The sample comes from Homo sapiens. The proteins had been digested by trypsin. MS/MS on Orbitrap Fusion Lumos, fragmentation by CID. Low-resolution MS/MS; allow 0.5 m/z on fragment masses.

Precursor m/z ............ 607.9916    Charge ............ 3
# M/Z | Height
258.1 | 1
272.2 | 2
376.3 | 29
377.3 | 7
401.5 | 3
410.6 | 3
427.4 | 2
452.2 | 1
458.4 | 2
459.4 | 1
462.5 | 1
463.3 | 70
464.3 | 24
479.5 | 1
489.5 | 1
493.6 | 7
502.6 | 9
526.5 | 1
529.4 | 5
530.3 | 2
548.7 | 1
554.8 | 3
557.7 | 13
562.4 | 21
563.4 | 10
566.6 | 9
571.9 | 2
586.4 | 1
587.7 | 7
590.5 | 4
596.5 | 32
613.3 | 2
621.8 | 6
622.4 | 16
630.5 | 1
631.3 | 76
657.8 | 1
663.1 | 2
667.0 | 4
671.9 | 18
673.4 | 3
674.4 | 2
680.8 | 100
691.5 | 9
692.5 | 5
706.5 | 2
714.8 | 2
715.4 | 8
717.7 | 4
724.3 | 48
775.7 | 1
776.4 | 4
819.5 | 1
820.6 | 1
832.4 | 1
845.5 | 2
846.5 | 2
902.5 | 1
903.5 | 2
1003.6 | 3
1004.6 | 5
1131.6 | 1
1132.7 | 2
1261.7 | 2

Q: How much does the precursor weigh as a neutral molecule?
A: 1820.953 Da, obtained as 3 × (m/z − 1.00728).

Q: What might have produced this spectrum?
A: [+229.1629]-DIAGSGDGTQEVSK[+229.1629]
Confidence: near certain, 99%

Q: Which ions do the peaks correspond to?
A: {"y1+": 376.3, "y1+ isotope": 377.3, "y5++": 410.6, "b2+": 458.4, "y2+": 463.3, "y2+ isotope": 464.3, "b9++": 502.6, "b3+": 529.4, "b3+ isotope": 530.3, "b10-H2O++": 557.7, "y3+": 562.4, "y3+ isotope": 563.4, "b10++ or y9-H2O++": 566.6, "b11-H2O++": 621.8, "b11++": 631.3, "b12++": 680.8, "y4+": 691.5, "b13++": 724.3, "b9+": 1003.6, "y9-NH3+": 1132.7}

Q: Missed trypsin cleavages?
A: Zero.

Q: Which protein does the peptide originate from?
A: SAFB-like transcription modulator (SLTM, Q9NWH9), residues 197 to 210.

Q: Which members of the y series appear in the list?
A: y1, y2, y3, y4 and y5.